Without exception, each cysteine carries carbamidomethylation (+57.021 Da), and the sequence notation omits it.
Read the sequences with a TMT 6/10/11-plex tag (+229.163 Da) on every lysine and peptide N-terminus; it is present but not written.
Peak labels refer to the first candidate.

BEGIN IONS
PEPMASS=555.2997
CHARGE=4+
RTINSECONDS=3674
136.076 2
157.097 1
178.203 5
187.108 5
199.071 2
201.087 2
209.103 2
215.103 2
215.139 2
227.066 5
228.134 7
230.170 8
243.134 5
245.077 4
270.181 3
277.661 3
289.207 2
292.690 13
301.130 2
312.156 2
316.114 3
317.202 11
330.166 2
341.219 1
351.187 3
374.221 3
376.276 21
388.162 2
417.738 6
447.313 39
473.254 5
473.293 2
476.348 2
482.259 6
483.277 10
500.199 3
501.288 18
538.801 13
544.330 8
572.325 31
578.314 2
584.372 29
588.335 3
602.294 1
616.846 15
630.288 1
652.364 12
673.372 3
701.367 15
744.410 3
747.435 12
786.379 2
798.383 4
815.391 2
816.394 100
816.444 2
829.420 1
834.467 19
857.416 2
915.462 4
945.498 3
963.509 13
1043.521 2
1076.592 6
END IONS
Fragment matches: 376.276: y1 +K; 447.313: y2 +A; 584.372: y3 +H; 292.690: y3(2+); 747.435: y4 +Y; 374.221: y4(2+); 834.467: y5 +S; 417.738: y5(2+); 963.509: y6 +E; 482.259: y6(2+); 1076.592: y7 +L; 538.801: y7(2+); 588.335: y8(2+) +V; 616.846: y9(2+) +G; 652.364: y10(2+) +A; 317.202: b1 +S; 501.288: b3 +PS; 572.325: b4 +A; 701.367: b5 +E; 816.394: b6 +D; 915.462: b7 +V; 1043.521: b9 +AG; 945.498: y6-18; 473.254: y6-18(2+); 483.277: b3-18; 798.383: b6-18; 289.207: a1; 473.293: a3; 544.330: a4; 673.372: a5; 157.097: internal GV; 187.108: internal DV-28; 201.087: internal AE; 209.103: internal HA; 215.103: internal DV; 215.139: internal LE-28; 227.066: internal ED-18; 228.134: internal VAG; 243.134: internal LE; 245.077: internal ED; 270.181: internal GVL; 301.130: internal YH; 312.156: internal LES-18; 316.114: internal AED; 330.166: internal LES; 341.219: internal AGVL; 388.162: internal SYH; 500.199: internal PSAED; 136.076: immonium Y; 230.170: tag ion
Call: SPSAEDVAGVLESYHAK
Confidence in the match: confident, 99%
PTMs: only the fixed ones
Mass error: +0.6 ppm
Matched intensity: 94%
Cleavages seen: 15 of 16
From protein: 3-hydroxyisobutyryl-CoA hydrolase, mitochondrial (Hibch, Q8QZS1)
Species: Mus musculus
Residues the ladder does not order: P2-S3

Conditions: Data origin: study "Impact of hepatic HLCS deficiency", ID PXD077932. Sample species: Mus musculus. Recorded for this sample: run type: fraction series; material: liver; genotype: Hlcs floxed; time: 24 h fasted; tmt mix: eGFP-injected control and iCre-injected Hlcs liver knockout; fraction: 3. Peptides were produced with trypsin as the protease. Instrument: Orbitrap Fusion Lumos; fragmentation: HCD.